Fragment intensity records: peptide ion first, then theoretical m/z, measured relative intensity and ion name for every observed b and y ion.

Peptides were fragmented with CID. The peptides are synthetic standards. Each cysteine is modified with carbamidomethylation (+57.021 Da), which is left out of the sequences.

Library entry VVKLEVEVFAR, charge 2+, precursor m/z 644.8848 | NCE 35
246.156 (10) <y2>
327.239 (30) <b3>
393.224 (60) <y3>
440.323 (160) <b4>
492.293 (90) <y4>
545.816 (999) <y9++>
569.366 (80) <b5>
595.351 (60) <y10++>
621.336 (140) <y5>
668.434 (50) <b6>
720.404 (220) <y6>
797.477 (40) <b7>
849.446 (470) <y7>
896.545 (40) <b8>
962.531 (460) <y8>
1043.614 (20) <b9>
1090.625 (100) <y9>
1114.651 (20) <b10>

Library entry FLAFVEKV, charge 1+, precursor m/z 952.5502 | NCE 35
332.197 (260) <b3>
375.224 (160) <y3>
474.292 (210) <y4>
479.265 (430) <b4>
578.334 (719) <b5>
621.361 (290) <y5>
692.398 (440) <y6>
707.376 (999) <b6>
805.482 (20) <y7>
835.471 (549) <b7>

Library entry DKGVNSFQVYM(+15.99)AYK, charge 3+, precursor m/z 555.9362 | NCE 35
244.129 (60) <b2>
301.151 (30) <b3>
310.176 (150) <y2>
346.160 (180) <y5++>
374.685 (190) <b7++>
381.213 (110) <y3>
395.694 (180) <y6++>
400.219 (290) <b4>
438.714 (360) <b8++>
459.723 (490) <y7++>
488.248 (509) <b9++>
514.262 (90) <b5>
528.249 (260) <y4>
533.257 (150) <y8++>
569.780 (30) <b10++>
576.773 (70) <y9++>
601.294 (350) <b6>
633.795 (260) <y10++>
643.298 (140) <b11++>
678.816 (330) <b12++>
683.329 (60) <y11++>
691.312 (999) <y5>
711.840 (90) <y12++>
748.362 (340) <b7>
760.348 (829) <b13++>
775.887 (20) <y13++>
790.380 (869) <y6>
876.421 (230) <b8>
918.439 (769) <y7>
975.489 (70) <b9>

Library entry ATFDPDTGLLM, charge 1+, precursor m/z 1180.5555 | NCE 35
534.296 (20) <y5>
647.267 (30) <b6>
746.375 (330) <y7>
748.315 (80) <b7>
805.336 (50) <b8>
861.402 (70) <y8>
918.420 (589) <b9>
1008.471 (50) <y9>
1031.504 (999) <b10>

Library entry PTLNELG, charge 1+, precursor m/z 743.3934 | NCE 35
312.192 (50) <b3>
426.235 (150) <b4>
432.209 (30) <y4>
545.293 (50) <y5>
555.277 (569) <b5>
646.341 (20) <y6>
668.361 (999) <b6>

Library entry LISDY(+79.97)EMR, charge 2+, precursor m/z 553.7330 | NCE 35
175.119 (10) <y1>
227.175 (160) <b2>
306.159 (40) <y2>
314.207 (20) <b3>
429.234 (30) <b4>
435.202 (10) <y3>
440.649 (130) <y6++>
497.191 (60) <y7++>
678.232 (50) <y4>
793.259 (60) <y5>
801.307 (20) <b6>
880.291 (999) <y6>
932.347 (20) <b7>
993.375 (10) <y7>

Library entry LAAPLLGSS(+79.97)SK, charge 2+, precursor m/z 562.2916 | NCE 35
185.128 (240) <b2>
234.145 (20) <y2>
256.166 (280) <b3>
329.644 (20) <y6++>
353.218 (30) <b4>
386.186 (80) <y7++>
401.143 (50) <y3>
434.712 (330) <y8++>
466.302 (110) <b5>
470.231 (849) <y9++>
488.175 (140) <y4>
505.750 (70) <y10++>
545.197 (320) <y5>
579.386 (180) <b6>
636.408 (40) <b7>
658.281 (100) <y6>
723.440 (30) <b8>
771.365 (40) <y7>
868.418 (999) <y8>
890.438 (10) <b9>
939.455 (350) <y9>
1010.492 (30) <y10>